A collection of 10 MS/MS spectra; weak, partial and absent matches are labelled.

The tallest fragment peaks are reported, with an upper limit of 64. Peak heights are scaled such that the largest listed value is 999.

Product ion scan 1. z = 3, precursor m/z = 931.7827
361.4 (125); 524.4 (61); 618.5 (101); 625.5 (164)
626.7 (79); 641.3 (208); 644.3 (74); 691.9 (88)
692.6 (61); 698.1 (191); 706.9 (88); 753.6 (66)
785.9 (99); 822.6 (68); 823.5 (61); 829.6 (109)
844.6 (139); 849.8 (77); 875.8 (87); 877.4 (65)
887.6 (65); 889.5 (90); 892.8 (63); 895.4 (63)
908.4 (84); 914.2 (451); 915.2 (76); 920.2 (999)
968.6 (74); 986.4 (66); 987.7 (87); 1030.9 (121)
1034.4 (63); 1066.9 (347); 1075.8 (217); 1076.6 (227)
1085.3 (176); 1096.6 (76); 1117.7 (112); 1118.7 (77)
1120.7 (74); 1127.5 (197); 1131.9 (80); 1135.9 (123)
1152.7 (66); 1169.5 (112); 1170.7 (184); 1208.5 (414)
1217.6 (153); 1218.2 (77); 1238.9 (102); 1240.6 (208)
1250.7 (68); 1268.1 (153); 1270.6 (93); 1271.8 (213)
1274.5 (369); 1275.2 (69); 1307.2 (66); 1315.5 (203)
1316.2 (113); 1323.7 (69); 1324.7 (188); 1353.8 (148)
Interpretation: VEANTEASTTIYTAATDDNTVTYTLK
Confidence in the match: 0.90
Also possible: none close
Elemental formula: C119H189N29O48 | Share of listed intensity explained: 25% | Measured neutral mass: 2792.326 Da | Order not shown by the fragments: V1-E6, A7-T10, I11-T13, D17-V21, T24-K26
Identified fragments: 361.4 is y3, 524.4 is y4, 625.5 is y5, 626.7 is y5 isotope, 644.3 is b6, 706.9 is y13++, 895.4 is y16++, 986.4 is b10-H2O, 1066.9 is y20-H2O++ or y20-NH3++, 1075.8 is y20++, 1085.3 is b21++, 1135.9 is b22++, 1169.5 is y10, 1208.5 is b23-H2O++, 1270.6 is y11, 1323.7 is y12-H2O

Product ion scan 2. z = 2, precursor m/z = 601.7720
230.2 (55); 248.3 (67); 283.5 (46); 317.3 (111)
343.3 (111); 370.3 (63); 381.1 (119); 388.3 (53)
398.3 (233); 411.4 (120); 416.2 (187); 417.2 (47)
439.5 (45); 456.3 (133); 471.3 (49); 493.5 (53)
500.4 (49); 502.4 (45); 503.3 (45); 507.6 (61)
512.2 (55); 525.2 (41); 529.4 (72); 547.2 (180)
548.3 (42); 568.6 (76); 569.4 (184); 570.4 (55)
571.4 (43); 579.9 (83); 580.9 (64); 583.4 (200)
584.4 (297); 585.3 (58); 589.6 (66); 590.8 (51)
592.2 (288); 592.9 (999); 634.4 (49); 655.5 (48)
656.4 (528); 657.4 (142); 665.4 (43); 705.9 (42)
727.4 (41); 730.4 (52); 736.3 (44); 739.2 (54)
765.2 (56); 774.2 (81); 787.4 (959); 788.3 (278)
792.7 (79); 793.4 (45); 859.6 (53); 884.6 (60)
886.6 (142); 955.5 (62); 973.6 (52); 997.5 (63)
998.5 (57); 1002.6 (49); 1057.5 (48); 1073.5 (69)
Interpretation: GGDSVMSGTYTK
Confidence in the match: 0.99
Also possible: none close
Elemental formula: C49H79N13O20S | Share of listed intensity explained: 59% | Measured neutral mass: 1201.529 Da | Order not shown by the fragments: G1-D3, T11-K12
Identified fragments: 248.3 is y2, 317.3 is b4, 388.3 is a5, 398.3 is b5-H2O, 411.4 is y3, 416.2 is b5, 417.2 is b5 isotope, 512.2 is y4, 529.4 is b6-H2O, 547.2 is b6, 548.3 is b6 isotope, 569.4 is y5, 570.4 is y5 isotope, 592.9 is prec-H2O++, 634.4 is b7, 656.4 is y6, 657.4 is y6 isotope, 787.4 is y7, 788.3 is y7 isotope, 886.6 is y8, 973.6 is y9

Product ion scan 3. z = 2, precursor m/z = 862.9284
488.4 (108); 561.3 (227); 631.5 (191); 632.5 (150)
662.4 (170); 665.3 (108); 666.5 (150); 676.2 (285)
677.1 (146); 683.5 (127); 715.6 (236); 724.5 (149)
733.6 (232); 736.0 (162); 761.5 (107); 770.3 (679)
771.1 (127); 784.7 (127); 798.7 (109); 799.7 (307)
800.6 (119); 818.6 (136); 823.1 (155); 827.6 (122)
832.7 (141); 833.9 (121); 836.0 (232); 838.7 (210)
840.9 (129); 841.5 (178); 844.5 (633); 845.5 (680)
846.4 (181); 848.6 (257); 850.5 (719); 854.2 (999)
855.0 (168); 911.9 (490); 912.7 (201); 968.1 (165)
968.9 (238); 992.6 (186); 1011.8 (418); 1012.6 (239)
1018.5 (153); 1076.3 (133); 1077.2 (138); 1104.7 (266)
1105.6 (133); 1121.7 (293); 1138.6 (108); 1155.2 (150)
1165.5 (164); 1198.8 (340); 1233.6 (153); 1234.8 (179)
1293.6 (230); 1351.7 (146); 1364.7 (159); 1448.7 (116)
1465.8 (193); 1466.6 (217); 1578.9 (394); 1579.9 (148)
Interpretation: SVNTSDEERFQATIK
Confidence in the match: 0.99
Also possible: none close
Elemental formula: C72H117N21O28 | Share of listed intensity explained: 36% | Measured neutral mass: 1723.842 Da | Order not shown by the fragments: S1-V2, N3-T4, S5-D6, E8-R9
Identified fragments: 662.4 is y11++, 733.6 is b13++ or b7, 770.3 is y13++, 844.5 is b8-H2O, 854.2 is prec-H2O++, 992.6 is y8, 1018.5 is b9, 1104.7 is y9-NH3, 1105.6 is y9-NH3 isotope, 1121.7 is y9, 1165.5 is b10, 1293.6 is b11, 1364.7 is b12, 1448.7 is b13-NH3, 1465.8 is b13, 1466.6 is b13 isotope, 1578.9 is b14, 1579.9 is b14 isotope

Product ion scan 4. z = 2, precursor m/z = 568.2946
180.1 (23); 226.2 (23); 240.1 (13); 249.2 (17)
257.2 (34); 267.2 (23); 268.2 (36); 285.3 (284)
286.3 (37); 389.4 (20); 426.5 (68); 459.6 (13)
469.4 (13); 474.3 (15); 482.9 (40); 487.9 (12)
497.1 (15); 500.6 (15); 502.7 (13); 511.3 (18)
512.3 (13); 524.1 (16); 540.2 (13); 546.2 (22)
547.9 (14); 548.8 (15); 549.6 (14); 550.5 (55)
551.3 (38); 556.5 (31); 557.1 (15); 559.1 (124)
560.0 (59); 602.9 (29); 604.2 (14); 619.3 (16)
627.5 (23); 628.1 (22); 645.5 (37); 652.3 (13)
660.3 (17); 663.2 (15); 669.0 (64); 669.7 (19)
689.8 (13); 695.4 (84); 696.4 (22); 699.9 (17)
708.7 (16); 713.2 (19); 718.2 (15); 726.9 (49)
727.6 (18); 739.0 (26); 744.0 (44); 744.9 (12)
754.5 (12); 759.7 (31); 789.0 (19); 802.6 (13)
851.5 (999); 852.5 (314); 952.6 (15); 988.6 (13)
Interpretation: NGLPDYVVMK
Confidence in the match: 0.99
Also possible: none close
Elemental formula: C51H82N12O15S | Share of listed intensity explained: 60% | Measured neutral mass: 1134.575 Da | Order not shown by the fragments: N1-G2, P4-K10
Identified fragments: 257.2 is a3, 267.2 is b3-H2O, 268.2 is b3-NH3, 285.3 is b3, 426.5 is y7++, 482.9 is y8++, 559.1 is prec-H2O++, 851.5 is y7, 852.5 is y7 isotope

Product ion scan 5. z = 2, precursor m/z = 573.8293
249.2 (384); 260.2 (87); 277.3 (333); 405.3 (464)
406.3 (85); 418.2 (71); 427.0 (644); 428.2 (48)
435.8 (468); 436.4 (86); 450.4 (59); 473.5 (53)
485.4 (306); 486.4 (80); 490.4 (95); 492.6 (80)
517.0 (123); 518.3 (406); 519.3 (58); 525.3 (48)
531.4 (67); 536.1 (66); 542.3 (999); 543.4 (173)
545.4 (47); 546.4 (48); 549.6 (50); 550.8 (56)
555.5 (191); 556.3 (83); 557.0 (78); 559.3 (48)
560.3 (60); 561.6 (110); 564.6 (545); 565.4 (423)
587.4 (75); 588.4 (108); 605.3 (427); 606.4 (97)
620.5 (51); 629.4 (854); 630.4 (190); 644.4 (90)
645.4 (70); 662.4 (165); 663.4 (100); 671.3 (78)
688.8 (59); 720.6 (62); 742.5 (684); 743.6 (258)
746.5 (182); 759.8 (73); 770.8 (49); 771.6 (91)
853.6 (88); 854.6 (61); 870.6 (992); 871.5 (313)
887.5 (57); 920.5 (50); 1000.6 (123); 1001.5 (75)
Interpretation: YIQLSGPQLK
Confidence in the match: 0.99
Also possible: none close
Elemental formula: C53H87N13O15 | Share of listed intensity explained: 74% | Measured neutral mass: 1145.644 Da | Order not shown by the fragments: P7-Q8
Identified fragments: 249.2 is a2, 260.2 is y2, 277.3 is b2, 405.3 is b3, 406.3 is b3 isotope, 435.8 is y8++, 485.4 is y4, 486.4 is y4 isotope, 490.4 is a4, 492.6 is y9++, 518.3 is b4, 519.3 is b4 isotope, 525.3 is y5-NH3, 542.3 is y5, 543.4 is y5 isotope, 564.6 is prec-H2O++, 587.4 is b5-H2O, 588.4 is b5-NH3, 605.3 is b5, 606.4 is b5 isotope, 629.4 is y6, 630.4 is y6 isotope, 644.4 is b6-H2O, 662.4 is b6, 742.5 is y7, 743.6 is y7 isotope, 853.6 is y8-NH3, 854.6 is y8-NH3 isotope, 870.6 is y8, 871.5 is y8 isotope, 887.5 is b8, 1000.6 is b9, 1001.5 is b9 isotope

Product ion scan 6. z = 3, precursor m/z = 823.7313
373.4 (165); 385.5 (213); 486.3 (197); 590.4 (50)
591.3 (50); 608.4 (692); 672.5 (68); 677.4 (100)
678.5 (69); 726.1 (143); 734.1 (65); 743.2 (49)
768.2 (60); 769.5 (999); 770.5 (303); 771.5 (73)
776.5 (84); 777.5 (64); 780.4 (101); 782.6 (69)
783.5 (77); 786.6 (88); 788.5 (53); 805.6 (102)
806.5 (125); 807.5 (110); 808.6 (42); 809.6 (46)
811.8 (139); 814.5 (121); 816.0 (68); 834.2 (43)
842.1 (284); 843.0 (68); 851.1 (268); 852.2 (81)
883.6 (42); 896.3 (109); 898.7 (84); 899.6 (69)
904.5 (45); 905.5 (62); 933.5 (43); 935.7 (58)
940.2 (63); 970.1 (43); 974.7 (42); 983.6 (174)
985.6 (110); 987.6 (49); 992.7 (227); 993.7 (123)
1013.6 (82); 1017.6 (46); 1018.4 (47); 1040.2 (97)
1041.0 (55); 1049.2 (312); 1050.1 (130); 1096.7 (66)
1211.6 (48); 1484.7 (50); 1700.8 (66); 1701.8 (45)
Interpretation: KTVDFIDNYDGSESEPSVLPTR
Confidence in the match: 0.99
Also possible: none close
Elemental formula: C107H165N27O40 | Share of listed intensity explained: 54% | Measured neutral mass: 2468.172 Da | Order not shown by the fragments: K1-D4, D7-N8, Y9-D10, G11-E13, S17-V18, P20-R22
Identified fragments: 373.4 is y3, 385.5 is y7++, 486.3 is y4, 591.3 is b5, 672.5 is y6, 769.5 is y7, 770.5 is y7 isotope, 786.6 is b14++, 842.1 is b15-H2O++, 851.1 is b15++, 883.6 is y16++, 898.7 is y8, 905.5 is a8, 933.5 is b8, 940.2 is y17++, 983.6 is b18-H2O++, 985.6 is y9, 992.7 is b18++, 1013.6 is y18++, 1040.2 is b19-H2O++, 1049.2 is b19++, 1211.6 is b10, 1484.7 is b13, 1700.8 is b15, 1701.8 is b15 isotope

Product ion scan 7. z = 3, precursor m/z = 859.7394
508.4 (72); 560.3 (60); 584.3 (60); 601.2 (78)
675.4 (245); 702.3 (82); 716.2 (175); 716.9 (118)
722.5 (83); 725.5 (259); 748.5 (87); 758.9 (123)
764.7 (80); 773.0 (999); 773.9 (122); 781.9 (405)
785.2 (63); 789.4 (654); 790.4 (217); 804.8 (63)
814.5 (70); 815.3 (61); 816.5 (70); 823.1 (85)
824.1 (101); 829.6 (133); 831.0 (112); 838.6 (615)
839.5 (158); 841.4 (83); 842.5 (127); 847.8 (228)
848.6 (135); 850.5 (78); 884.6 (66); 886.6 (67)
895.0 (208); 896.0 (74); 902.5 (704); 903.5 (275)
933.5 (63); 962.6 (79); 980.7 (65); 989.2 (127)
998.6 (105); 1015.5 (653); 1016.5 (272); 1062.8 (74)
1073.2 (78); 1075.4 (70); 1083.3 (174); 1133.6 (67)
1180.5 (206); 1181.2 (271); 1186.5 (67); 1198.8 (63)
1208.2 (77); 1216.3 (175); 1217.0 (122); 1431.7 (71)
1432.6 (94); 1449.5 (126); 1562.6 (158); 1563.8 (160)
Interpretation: GNGGTDVFNAGAGDDTIIINDDNLAK
Confidence in the match: 0.90
Also possible: none close
Elemental formula: C107H169N31O43 | Share of listed intensity explained: 68% | Measured neutral mass: 2576.196 Da | Order not shown by the fragments: G1-V7, N9-A10, G11-A12, G13-T16, D22-L24
Identified fragments: 508.4 is y9++, 560.3 is y5, 584.3 is b7-NH3, 601.2 is b7, 675.4 is y6, 725.5 is b16++, 748.5 is b8, 758.9 is y14++, 773.0 is b17-H2O++, 781.9 is b17++, 789.4 is y7, 790.4 is y7 isotope, 823.1 is y16++, 829.6 is b18-H2O++, 838.6 is b18++, 895.0 is b19++, 902.5 is y8, 903.5 is y8 isotope, 933.5 is b10, 989.2 is y19++, 998.6 is y9-NH3, 1015.5 is y9, 1016.5 is y9 isotope, 1180.5 is b24++, 1216.3 is b25++, 1432.6 is b16-NH3, 1449.5 is b16, 1562.6 is b17, 1563.8 is b17 isotope

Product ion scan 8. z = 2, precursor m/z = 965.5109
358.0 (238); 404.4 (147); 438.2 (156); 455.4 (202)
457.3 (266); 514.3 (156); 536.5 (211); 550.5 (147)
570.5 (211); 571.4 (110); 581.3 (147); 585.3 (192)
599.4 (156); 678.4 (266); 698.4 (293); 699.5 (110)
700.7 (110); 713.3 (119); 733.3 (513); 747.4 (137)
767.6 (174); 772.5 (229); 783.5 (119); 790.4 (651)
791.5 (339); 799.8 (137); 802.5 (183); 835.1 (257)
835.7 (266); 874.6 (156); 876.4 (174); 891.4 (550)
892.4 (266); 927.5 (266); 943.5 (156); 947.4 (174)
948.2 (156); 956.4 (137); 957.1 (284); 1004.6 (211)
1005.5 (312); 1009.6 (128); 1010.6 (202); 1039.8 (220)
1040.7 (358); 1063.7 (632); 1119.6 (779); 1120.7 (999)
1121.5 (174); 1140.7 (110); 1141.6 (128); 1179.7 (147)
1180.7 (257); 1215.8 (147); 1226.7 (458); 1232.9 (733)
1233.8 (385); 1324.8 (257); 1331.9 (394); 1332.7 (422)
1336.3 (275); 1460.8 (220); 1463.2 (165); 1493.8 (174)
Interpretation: IQDIEVIDITGSGNNTLK
Confidence in the match: 0.90
Also possible: none close
Elemental formula: C82H140N22O31 | Share of listed intensity explained: 44% | Measured neutral mass: 1929.007 Da | Order not shown by the fragments: I1-I4, S12-K18
Identified fragments: 457.3 is y4-H2O, 581.3 is b5-H2O, 599.4 is b5, 698.4 is b6, 699.5 is b6 isotope, 733.3 is y7, 772.5 is y8-H2O, 783.5 is a7, 790.4 is y8, 791.5 is y8 isotope, 891.4 is y9, 892.4 is y9 isotope, 956.4 is prec-H2O++, 1004.6 is y10, 1039.8 is b9, 1119.6 is y11, 1140.7 is b10, 1179.7 is b11-H2O, 1180.7 is b11-NH3, 1232.9 is y12, 1233.8 is y12 isotope, 1324.8 is b13-NH3, 1331.9 is y13, 1460.8 is y14

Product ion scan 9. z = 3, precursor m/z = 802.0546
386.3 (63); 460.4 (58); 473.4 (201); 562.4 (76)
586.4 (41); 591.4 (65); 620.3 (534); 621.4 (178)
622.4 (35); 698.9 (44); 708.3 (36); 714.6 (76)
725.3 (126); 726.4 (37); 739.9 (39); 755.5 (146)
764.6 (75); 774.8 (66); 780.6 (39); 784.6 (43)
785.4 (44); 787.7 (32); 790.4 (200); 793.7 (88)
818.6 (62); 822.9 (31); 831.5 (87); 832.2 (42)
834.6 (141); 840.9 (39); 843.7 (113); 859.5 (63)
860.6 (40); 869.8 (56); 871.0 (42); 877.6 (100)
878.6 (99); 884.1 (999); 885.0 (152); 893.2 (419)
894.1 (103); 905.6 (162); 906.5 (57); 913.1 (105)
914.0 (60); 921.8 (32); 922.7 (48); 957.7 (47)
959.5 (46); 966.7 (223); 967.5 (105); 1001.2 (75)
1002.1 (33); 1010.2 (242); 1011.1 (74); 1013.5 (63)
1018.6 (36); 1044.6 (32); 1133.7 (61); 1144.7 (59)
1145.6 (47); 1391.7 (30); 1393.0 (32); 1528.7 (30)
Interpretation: IGDYLYSM(+15.99)GPVDSLGTVFSPNR
Confidence in the match: 0.90
Also possible: none close
Elemental formula: C107H162N26O35S | Share of listed intensity explained: 62% | Measured neutral mass: 2403.142 Da | Order not shown by the fragments: I1-L5, S7-M8, G9-L14, G15-T16, P20-R22
Identified fragments: 386.3 is y3, 473.4 is y4, 562.4 is b5, 620.3 is y5, 621.4 is y5 isotope, 725.3 is b6, 726.4 is b6 isotope, 755.5 is b14-H2O++, 764.6 is b14++, 831.5 is y16-H2O++, 834.6 is b16-H2O++, 843.7 is b16++, 859.5 is y8-H2O, 877.6 is y8, 884.1 is b17-H2O++, 893.2 is b17++, 913.1 is y17-H2O++, 957.7 is b18-H2O++, 959.5 is b8, 966.7 is b18++, 1001.2 is b19-H2O++, 1010.2 is b19++

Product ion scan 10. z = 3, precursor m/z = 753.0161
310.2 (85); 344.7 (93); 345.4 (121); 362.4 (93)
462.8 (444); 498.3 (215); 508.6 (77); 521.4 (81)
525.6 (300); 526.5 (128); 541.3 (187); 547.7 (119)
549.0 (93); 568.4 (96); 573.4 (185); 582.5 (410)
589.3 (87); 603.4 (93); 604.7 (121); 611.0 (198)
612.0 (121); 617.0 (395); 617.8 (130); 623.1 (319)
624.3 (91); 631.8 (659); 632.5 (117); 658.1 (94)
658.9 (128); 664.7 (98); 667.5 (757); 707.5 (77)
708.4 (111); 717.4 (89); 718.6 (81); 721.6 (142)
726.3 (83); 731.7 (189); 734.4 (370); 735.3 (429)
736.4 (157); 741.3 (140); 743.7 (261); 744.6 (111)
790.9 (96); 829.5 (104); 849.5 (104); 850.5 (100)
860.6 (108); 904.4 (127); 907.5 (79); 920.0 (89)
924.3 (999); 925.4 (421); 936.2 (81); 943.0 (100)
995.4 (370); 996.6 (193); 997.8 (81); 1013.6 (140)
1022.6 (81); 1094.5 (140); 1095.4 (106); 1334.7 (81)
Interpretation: QALSHAQAGADIVAPSDM(+15.99)MDGR
Confidence in the match: 0.50
Also possible: QALSHAQAGADIVAPSDMM(+15.99)DGR, 0.40
Positional isomers that this scan does not fully resolve.
Measured neutral mass: 2256.026 Da
Identified fragments, taking the likeliest candidate: 462.8 is y8++, 498.3 is y9++, 525.6 is b11++, 547.7 is y10++, 573.4 is b12-H2O++, 582.5 is b12++, 604.7 is y11++, 623.1 is b13-H2O++, 631.8 is b13++, 667.5 is b14++, 708.4 is a7, 924.3 is y8, 925.4 is y8 isotope, 995.4 is y9, 1013.6 is b20++, 1094.5 is y10, 1095.4 is y10 isotope

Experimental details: Organisms in this study: Bathymodiolus thermophilus and Bathymodiolus azoricus. Sample conditions: material: gill tissue. The protease used was trypsin. Fragment tolerance: 0.5 m/z.